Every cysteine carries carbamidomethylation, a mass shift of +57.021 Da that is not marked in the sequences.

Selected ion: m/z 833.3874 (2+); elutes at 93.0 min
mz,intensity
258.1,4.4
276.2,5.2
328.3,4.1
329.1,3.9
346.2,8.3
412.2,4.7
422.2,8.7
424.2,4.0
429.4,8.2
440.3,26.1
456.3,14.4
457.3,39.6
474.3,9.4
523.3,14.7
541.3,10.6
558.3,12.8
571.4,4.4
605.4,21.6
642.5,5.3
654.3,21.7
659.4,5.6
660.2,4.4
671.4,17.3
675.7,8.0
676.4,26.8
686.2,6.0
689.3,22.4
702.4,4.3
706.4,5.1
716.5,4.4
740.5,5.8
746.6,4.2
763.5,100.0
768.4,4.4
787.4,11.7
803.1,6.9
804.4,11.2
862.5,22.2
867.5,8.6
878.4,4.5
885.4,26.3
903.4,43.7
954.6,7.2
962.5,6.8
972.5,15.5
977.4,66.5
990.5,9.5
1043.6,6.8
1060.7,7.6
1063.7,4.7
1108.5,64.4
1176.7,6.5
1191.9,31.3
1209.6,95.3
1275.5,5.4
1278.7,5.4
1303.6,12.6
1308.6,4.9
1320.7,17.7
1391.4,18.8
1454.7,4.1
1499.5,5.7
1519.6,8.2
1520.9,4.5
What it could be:
1. GGENVTMDVSAMQAQK	0.99
Error: +6.3 ppm | Matched intensity: 73% | Bond coverage: 11 of 15 | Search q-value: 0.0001
Marked peaks: y7 at 763.5; y11 at 1209.6; y9 at 977.4; y10 at 1108.5; b9 at 903.4; b5 at 457.3; y6 at 676.4; b9-H2O at 885.4; b5-NH3 at 440.3; b7 at 689.3; y8 at 862.5; y5 at 605.4; b13 at 1320.7; b7-H2O at 671.4; b10-H2O at 972.5; y4-H2O at 456.3; b6 at 558.3; b13-NH3 at 1303.6; b8 at 804.4; b6-NH3 at 541.3; b10 at 990.5; y4 at 474.3; y3 at 346.2; b15 at 1519.6; a10 at 962.5; y6-NH3 at 659.4; y12 at 1308.6; y2-NH3 at 258.1; y3-H2O at 328.3

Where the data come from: The sample under study is from Leishmania donovani. Sample conditions: strain: HU3; material: promastigote cells; time: mid-logarithmic growth phase; medium: RPMI with 10% fetal bovine serum and hemin. Digestion enzyme: trypsin. The mass spectrometer was LTQ Orbitrap Velos. Fragment m/z values are accurate only to about 0.5.